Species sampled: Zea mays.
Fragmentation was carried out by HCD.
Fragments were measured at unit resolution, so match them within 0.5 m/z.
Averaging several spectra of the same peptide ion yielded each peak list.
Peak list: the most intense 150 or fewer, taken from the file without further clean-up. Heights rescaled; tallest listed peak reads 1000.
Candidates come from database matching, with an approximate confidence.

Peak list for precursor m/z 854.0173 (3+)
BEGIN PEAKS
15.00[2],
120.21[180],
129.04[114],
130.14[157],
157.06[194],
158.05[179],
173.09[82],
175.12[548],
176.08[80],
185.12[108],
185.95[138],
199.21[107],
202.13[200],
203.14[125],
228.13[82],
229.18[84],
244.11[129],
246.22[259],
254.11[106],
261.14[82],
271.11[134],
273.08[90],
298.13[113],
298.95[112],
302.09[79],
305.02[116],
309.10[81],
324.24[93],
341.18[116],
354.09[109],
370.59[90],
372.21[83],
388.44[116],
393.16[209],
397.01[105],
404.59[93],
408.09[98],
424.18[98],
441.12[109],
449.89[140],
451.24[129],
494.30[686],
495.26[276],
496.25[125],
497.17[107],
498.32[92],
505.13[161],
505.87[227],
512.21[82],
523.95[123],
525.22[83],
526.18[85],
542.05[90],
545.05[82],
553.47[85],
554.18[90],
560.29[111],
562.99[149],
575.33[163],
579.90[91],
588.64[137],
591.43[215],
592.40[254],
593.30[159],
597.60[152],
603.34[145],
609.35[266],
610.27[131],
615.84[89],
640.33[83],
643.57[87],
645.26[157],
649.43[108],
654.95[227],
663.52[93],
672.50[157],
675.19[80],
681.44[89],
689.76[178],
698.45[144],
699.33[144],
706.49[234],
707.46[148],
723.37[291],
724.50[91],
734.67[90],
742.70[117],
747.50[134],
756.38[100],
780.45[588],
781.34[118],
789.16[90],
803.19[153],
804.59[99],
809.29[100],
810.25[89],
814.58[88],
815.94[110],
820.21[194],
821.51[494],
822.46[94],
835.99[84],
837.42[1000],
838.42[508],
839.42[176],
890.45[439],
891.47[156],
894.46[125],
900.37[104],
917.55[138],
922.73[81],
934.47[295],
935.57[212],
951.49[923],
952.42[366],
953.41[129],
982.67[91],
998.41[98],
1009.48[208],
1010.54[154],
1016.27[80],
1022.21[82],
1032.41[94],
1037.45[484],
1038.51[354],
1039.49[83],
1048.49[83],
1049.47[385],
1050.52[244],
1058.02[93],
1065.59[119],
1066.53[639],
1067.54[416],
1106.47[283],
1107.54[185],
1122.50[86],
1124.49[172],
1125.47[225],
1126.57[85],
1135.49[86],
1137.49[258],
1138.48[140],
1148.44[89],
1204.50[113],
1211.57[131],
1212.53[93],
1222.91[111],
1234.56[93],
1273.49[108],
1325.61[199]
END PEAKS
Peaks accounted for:
m/z 175.12: y1
m/z 246.22: y2
m/z 494.30: y4
m/z 609.35: y5
m/z 723.37: y6
m/z 780.45: y7
m/z 837.42: y8
m/z 951.49: y9
m/z 1066.53: y10
m/z 1137.49: y11
m/z 706.49: b6
m/z 1135.49: b9
m/z 229.18: y2-NH3
m/z 934.47: y9-NH3
m/z 1048.49: y10-H2O
m/z 1049.47: y10-NH3
m/z 185.12: b2-H2O
m/z 890.45: b8-H3PO4
m/z 1037.45: b9-H3PO4
m/z 1204.50: b10-H2O
m/z 562.99: b10-H3PO4++
m/z 1211.57: b11-H3PO4
m/z 1325.61: b12-H3PO4
m/z 663.52: b12-H3PO4++
m/z 756.38: b14-H3PO4++
m/z 120.21: F immonium
m/z 495.26: y4 isotope
m/z 610.27: y5 isotope
m/z 724.50: y6 isotope
m/z 781.34: y7 isotope
m/z 838.42: y8 isotope
m/z 891.47: b8-H3PO4 isotope
m/z 935.57: y9-NH3 isotope
m/z 952.42: y9 isotope
m/z 1038.51: b9-H3PO4 isotope
m/z 1050.52: y10-NH3 isotope
m/z 1067.54: y10 isotope
m/z 1138.48: y11 isotope
m/z 1212.53: b11-H3PO4 isotope
Peptide candidates:
* DSLSRFDS[Phospho]FSSNADNGGNDTFAR - possible
* DSLSRFDSFS[Phospho]SNADNGGNDTFAR - unlikely
* DSLSRFDSFSS[Phospho]NADNGGNDTFAR - unlikely
* DSLS[Phospho]RFDSFSSNADNGGNDTFAR - unlikely
Positional isomers that this scan does not fully resolve.